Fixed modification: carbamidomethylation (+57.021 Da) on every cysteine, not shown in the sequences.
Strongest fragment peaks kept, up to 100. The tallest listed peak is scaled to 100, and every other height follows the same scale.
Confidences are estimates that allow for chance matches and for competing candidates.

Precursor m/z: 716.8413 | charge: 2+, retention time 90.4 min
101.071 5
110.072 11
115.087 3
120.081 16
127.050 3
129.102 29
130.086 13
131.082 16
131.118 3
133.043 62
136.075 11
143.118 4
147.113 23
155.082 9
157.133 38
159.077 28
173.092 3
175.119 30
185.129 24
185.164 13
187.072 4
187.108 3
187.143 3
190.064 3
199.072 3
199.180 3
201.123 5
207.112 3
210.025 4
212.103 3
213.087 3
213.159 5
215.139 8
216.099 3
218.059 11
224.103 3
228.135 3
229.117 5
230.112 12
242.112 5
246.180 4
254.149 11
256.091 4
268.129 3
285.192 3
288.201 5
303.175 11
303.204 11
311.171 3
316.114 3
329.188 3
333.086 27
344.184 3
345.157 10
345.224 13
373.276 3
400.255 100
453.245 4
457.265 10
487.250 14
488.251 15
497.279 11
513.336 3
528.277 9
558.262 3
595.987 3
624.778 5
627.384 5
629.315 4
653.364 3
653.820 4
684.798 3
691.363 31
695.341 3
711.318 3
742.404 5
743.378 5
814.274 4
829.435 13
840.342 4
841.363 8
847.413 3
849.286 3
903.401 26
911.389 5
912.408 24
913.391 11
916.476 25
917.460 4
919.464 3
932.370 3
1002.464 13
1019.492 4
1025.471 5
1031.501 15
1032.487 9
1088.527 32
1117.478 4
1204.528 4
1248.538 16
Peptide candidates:
1) ALCGDSSDNLPGVK 0.99
Modified residues: only the fixed ones
Molecular formula: C58H97N17O23S
Cleavages seen: 12 of 13
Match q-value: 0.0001
Neutral mass: 1431.668 Da
Identified fragments:
147.11	y1
246.18	y2
303.20	y3
400.26	y4
513.34	y5
627.38	y6
742.40	y7
829.44	y8
916.48	y9
1031.50	y10
1088.53	y11
1248.54	y12
624.78	y12++
185.13	b2
345.16	b3
129.10	y1-H2O
130.09	y1-NH3
285.19	y3-H2O
157.13	a2
254.15	int. PGV
333.09	int. CGD
133.04	immonium C(cam)

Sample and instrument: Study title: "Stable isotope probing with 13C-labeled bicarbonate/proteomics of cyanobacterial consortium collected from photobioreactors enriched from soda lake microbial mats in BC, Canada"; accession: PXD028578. Conditions of this sample: organism: cyanobacterial consortium (Candidatus Phormidium alkaliphilum with heterotrophic bacteria); material: cell pellet; treatment: 13C-bicarbonate (2% 13C); setting: stirred photobioreactor, 16:8 h light:dark. The sample was digested using trypsin. Which instrument and fragmentation? Q Exactive and HCD.